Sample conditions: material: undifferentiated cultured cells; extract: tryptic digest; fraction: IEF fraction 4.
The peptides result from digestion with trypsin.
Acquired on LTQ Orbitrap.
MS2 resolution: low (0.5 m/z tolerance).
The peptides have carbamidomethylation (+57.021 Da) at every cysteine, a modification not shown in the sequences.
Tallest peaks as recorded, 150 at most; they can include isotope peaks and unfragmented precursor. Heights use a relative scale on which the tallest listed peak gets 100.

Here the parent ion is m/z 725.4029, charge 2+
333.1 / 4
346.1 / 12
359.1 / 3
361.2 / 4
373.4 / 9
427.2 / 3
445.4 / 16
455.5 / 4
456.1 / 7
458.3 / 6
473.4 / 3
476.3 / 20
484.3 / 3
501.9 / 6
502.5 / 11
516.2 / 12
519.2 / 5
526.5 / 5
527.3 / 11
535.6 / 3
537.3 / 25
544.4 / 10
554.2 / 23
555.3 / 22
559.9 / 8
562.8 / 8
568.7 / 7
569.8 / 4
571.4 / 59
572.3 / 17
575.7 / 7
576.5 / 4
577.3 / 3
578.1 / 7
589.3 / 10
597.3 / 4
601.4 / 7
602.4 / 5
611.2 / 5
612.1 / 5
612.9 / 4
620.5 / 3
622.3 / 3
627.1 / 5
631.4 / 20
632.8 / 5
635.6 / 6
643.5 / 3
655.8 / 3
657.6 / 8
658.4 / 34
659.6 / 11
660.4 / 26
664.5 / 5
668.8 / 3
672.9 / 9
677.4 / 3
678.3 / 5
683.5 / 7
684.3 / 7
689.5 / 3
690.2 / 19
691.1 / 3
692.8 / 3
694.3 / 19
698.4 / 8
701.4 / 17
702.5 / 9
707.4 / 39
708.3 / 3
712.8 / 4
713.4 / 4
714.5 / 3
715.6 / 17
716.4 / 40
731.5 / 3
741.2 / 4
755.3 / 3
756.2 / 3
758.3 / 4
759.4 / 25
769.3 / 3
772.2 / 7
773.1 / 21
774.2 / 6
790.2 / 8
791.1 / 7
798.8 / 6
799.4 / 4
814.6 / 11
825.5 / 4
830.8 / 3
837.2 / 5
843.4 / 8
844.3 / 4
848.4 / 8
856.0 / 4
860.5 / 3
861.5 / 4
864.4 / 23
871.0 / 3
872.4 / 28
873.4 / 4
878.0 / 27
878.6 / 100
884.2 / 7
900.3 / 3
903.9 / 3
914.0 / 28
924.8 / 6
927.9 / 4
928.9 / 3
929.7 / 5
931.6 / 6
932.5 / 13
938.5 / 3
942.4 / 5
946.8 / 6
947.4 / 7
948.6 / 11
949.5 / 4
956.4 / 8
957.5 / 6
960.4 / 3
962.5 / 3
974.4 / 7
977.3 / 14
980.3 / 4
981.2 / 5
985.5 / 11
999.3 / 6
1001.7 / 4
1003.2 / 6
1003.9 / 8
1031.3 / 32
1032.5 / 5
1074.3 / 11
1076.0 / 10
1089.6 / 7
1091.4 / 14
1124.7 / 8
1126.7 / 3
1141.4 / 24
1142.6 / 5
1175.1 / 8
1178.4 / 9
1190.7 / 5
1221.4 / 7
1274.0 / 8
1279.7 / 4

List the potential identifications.
1. IGTSNVFAALDTLK (confident, 99%)

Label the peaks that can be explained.
361.2 → y3
456.1 → b5-NH3
476.3 → y4
544.4 → a6
554.2 → b6-H2O
589.3 → y5
660.4 → y6
701.4 → b7-H2O
702.5 → b7-H2O+i
713.4 → y7-H2O
716.4 → precursor-H2O²⁺
731.5 → y7
860.5 → y8-H2O
878.6 → y8
956.4 → b10-H2O
1089.6 → b11
1190.7 → b12
1279.7 → y12

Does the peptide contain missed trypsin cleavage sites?
Zero missed sites.

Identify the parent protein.
Os05g0179800 protein (Os05g0179800, B9FI04), residues 19 to 32.

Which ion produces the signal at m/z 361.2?
Ion y3 is the peak at m/z 361.2: the last 3 residues (TLK), charge 1+.